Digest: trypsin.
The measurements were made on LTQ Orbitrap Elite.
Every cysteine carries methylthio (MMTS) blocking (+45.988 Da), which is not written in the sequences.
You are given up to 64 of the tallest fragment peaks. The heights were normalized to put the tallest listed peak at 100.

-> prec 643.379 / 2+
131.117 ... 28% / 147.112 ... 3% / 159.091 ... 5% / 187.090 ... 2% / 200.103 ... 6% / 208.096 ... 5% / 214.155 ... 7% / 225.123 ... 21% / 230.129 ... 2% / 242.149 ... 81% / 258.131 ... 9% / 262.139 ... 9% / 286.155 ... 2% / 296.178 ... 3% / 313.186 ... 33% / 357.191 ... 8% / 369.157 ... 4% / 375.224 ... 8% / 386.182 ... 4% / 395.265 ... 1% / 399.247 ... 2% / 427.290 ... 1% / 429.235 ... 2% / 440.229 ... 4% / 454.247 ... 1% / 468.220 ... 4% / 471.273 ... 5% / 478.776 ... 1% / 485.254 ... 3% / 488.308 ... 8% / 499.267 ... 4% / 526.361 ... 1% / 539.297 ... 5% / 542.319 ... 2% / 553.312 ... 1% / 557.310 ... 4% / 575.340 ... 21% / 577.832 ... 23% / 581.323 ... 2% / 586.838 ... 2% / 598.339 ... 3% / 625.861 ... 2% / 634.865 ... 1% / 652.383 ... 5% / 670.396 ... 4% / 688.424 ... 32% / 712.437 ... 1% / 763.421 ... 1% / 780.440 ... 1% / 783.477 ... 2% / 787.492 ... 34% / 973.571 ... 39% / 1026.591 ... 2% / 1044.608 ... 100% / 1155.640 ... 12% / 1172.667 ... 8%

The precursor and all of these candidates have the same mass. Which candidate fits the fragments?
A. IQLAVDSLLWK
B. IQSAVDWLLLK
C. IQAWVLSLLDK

Answer: C (IQAWVLSLLDK).

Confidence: 99%
Assignments: y1+ at 147.112; W immonium at 159.091; int(QA) at 200.103; a2+ at 214.155; b2-NH3+ at 225.123; b2+ at 242.149; y2+ at 262.139; int(WV) at 286.155; b3+ at 313.186; int(AWV) at 357.191; y3+ at 375.224; int(QAW) at 386.182; int(LSLL) at 427.290; int(SLLD) at 429.235; a4+ at 471.273; y8-NH3++ at 478.776; int(QAWV) at 485.254; y4+ at 488.308; b4+ at 499.267; y5+ at 575.340; y10-H2O++ at 577.832; y10++ at 586.838; b5+ at 598.339; prec-NH3++ at 634.865; y6+ at 688.424; b7-H2O+ at 780.440; y7+ at 787.492; y8+ at 973.571; y9-H2O+ at 1026.591; y9+ at 1044.608; y10-NH3+ at 1155.640; y10+ at 1172.667